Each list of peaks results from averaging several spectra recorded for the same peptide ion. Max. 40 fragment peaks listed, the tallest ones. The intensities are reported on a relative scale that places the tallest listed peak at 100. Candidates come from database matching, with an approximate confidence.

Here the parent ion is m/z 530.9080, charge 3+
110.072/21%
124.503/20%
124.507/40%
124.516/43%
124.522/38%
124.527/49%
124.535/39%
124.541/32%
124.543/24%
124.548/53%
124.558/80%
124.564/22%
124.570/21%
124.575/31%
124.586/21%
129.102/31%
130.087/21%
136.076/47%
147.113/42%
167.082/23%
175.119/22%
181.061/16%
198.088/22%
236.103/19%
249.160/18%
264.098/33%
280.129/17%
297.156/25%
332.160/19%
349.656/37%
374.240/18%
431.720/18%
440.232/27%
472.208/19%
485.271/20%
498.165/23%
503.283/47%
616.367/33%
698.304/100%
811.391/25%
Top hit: S[+79.9663]QVQSGILPEHC[+57.0215]R
Probability correct: 0.98
Modifications: phosphorylation on S1 and carbamidomethylation on C12; Chemical formula: C62H104N21O24PS; Calculated mass: 1589.7021 Da; Intensity explained: 22%; Organism: Escherichia coli; Stretches of unproven order: S1-I7, P9-E10, H11-C12
Ion assignments:
110.072/21% [imm H]
124.503/20% [?]
124.507/40% [?]
124.516/43% [?]
124.522/38% [?]
124.527/49% [?]
124.535/39% [?]
124.541/32% [?]
124.543/24% [?]
124.548/53% [?]
124.558/80% [?]
124.564/22% [?]
124.570/21% [?]
124.575/31% [?]
124.586/21% [?]
129.102/31% [?]
130.087/21% [?]
136.076/47% [?]
147.113/42% [?]
167.082/23% [?]
175.119/22% [y1]
181.061/16% [?]
198.088/22% [b2-H3PO4]
236.103/19% [?]
249.160/18% [?]
264.098/33% [?]
280.129/17% [?]
297.156/25% [b3-H3PO4]
332.160/19% [?]
349.656/37% [y5++]
374.240/18% [?]
431.720/18% [?]
440.232/27% [?]
472.208/19% [y3]
485.271/20% [?]
498.165/23% [?]
503.283/47% [?]
616.367/33% [?]
698.304/100% [y5]
811.391/25% [y6]

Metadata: Derived from Escherichia coli. MS2 fragmentation method: HCD.